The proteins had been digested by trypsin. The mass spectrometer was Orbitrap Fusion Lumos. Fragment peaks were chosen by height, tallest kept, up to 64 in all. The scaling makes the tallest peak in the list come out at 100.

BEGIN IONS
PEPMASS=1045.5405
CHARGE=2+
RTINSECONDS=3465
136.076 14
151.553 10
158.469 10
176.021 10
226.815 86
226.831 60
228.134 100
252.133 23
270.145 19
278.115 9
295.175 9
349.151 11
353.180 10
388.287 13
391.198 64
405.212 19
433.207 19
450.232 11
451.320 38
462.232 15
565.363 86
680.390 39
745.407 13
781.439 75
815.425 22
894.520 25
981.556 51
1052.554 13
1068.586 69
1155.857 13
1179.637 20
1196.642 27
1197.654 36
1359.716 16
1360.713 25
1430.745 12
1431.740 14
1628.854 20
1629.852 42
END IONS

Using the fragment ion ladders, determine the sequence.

Neutral precursor mass: 2089.066 Da, from m/z 1045.5405 at charge 2+.

y ladder from the C-terminus, baseline water + proton = 19.018:
y1 451.320: +432.302 = K(+304.21)
y2 565.363: +114.043 = N
y3 680.390: +115.027 = D
y4 781.439: +101.049 = T
y5 894.520: +113.081 = L/I
y6 981.556: +87.036 = S
y7 1068.586: +87.030 = S
y8 1196.642: +128.056 = Q
y9 1359.716: +163.074 = Y
y10 1430.745: +71.029 = A
y12 1628.854: +198.109 = a gap that fits P + T (order open)
From the final y ion to the full peptide (MH+): 461.22 = a gap of unknown composition

b series from the N-terminal end, starting value H+ (1.007):
b2 228.134: +227.127 = a gap that fits A + R, or L/I + N, or Q + V (order open)
b3 391.198: +163.064 = Y
b4 462.232: +71.034 = A

Combined: [227.127]YA[198.109]AYQSSLTDNK(tmtpro). These steps give only the mass of each gap. Each L may be isoleucine.

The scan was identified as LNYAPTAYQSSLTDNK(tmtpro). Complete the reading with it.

- LN: calculated 227.127, observed 227.127
- PT: calculated 198.100, observed 198.109
Total: 2089.065 Da calculated, 2089.066 Da from the precursor.

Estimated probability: 0.99
Peak annotations: y1 (451.320); y2 (565.363); y3 (680.390); y4 (781.439); y5 (894.520); y6 (981.556); y7 (1068.586); y8 (1196.642); y9 (1359.716); y10 (1430.745); y12 (1628.854); b2 (228.134); b3 (391.198); b4 (462.232); internal APT-H2O (252.133); internal APT (270.145); internal NY (278.115); internal NYA (349.151); internal YAPT (433.207); immonium Y (136.076); y8 iso1 (1197.654); y9 iso1 (1360.713); y10 iso1 (1431.740)